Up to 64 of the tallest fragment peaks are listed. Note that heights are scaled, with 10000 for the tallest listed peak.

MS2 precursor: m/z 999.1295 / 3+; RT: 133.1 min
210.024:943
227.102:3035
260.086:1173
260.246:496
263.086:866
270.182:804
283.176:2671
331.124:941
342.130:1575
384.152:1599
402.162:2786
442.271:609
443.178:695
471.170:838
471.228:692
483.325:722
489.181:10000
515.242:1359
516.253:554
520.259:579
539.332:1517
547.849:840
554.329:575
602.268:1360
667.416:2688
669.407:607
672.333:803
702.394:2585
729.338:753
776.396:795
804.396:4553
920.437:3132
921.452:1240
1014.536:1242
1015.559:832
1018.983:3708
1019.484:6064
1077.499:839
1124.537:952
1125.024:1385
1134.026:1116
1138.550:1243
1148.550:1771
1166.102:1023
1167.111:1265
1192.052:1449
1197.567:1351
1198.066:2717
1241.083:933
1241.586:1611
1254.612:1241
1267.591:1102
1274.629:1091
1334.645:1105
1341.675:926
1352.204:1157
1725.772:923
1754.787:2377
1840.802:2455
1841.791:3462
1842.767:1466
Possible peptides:
* YREANGLPIMESNCFDPSKIQLPEDE: 90%
Modified residues: none; Precursor error: -2.4 ppm; Explained intensity: 42%; Bond coverage: 9 of 25; Species: Homo sapiens; Precursor neutral mass: 2994.367 Da; Order taken from the database: Y1-A4, N5-L7, P8-I9, M10-E11, S12-F15, P17-Q21, P23-E24, D25-E26
Annotated peaks: 263.09 is y2+ | 342.13 is int PED | 471.17 is y4-H2O+ | 471.23 is int REAN | 489.18 is y4+ | 520.26 is b4+ | 554.33 is int PSKIQ | 602.27 is y5+ | 667.42 is int PSKIQL | 672.33 is b12-H2O++ | 729.34 is b13-H2O++ | 804.40 is b7+ | 1014.54 is b9+ | 1124.54 is b20-H2O++ | 1125.02 is b20-NH3++ | 1138.55 is y10-NH3+ | 1197.57 is b21++ | 1198.07 is b21++ 13C | 1274.63 is b11+ | 1725.77 is b15+ | 1840.80 is b16+ | 1841.79 is b16+ 13C
Apparently also in the isolation window: SGDAAIVDMVPGKPMC[Carbamidomethyl]VESFSDYPPLGR/3 at m/z 999.14, with 260.09 is b3+ | 331.12 is b4+ | 402.16 is b5+ | 539.33 is y5+ | 702.39 is y6+ | 1267.59 is y11+ | 1754.79 is y15+

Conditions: Species listed for the study: Homo sapiens and Mus musculus. Cleaved with trypsin. The data come from Q Exactive.